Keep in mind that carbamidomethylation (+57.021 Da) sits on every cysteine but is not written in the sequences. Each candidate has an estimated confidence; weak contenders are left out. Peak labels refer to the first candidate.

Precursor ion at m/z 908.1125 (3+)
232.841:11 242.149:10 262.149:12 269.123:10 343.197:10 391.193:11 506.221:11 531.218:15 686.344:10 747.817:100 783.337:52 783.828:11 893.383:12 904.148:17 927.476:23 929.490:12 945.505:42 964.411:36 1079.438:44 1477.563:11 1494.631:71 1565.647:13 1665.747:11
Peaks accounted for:
242.149 b2
262.149 y2
269.123 PGN internal
343.197 b3
391.193 y3
506.221 y4
531.218 y9-H2O++
747.817 y13++
783.337 y14++
893.383 y7
927.476 b8-H2O
945.505 b8
964.411 y8
1079.438 y9
1494.631 y13
1565.647 y14
Top candidate: IQTIFDNLIVAPGNFDACQVDESR
Match confidence: very likely, 90%
Competing matches: n/a
Modified residues: only the fixed ones | Elemental formula: C118H184N32O40S | Error: +3.2 ppm | Explained intensity: 85% | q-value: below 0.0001 | Protein: DZF domain-containing protein (NEZAVI_LOCUS1728, A0A9P0E2J1) | Neutral mass: 2721.316 Da | Order taken from the database: I1-Q2, I4-L8, I9-V10, P12-F15, C18-V20, S23-R24

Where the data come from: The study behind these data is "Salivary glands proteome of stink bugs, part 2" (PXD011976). Sample source (organism): Nezara viridula. Conditions of this sample: material: salivary glands; sex and stage: mature female; extract: soluble protein extract, trypsin digest. Digested with trypsin. Tandem mass spectra were obtained on Q Exactive Plus.